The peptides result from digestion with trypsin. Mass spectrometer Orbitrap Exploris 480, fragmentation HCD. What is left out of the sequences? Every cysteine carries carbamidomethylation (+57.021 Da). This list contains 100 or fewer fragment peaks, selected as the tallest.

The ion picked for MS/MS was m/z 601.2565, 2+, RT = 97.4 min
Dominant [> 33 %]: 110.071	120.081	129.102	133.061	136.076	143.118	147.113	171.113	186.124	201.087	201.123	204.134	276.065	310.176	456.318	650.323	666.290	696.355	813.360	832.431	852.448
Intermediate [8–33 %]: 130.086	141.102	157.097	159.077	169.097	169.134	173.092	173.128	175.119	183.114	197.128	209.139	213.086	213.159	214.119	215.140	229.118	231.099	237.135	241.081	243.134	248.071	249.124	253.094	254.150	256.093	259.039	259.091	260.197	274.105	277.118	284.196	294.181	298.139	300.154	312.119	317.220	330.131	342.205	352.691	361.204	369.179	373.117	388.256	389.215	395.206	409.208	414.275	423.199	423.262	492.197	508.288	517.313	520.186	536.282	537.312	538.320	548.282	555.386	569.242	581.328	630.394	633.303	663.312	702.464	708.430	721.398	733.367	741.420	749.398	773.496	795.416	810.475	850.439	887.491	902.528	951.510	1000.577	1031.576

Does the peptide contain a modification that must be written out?
No modifications to list.

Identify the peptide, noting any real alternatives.
DCIFPCDFK
P(correct): 99%

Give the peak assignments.
129.10 [y1-H2O], 120.08 [imm F], 666.29 [y5], 276.07 [b2], 147.11 [y1], 813.36 [y6], 130.09 [y1-NH3], 294.18 [y2], 248.07 [a2], 409.21 [y3], 569.24 [y4]

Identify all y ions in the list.
y1, y2, y3, y4, y5 and y6.

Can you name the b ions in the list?
b2.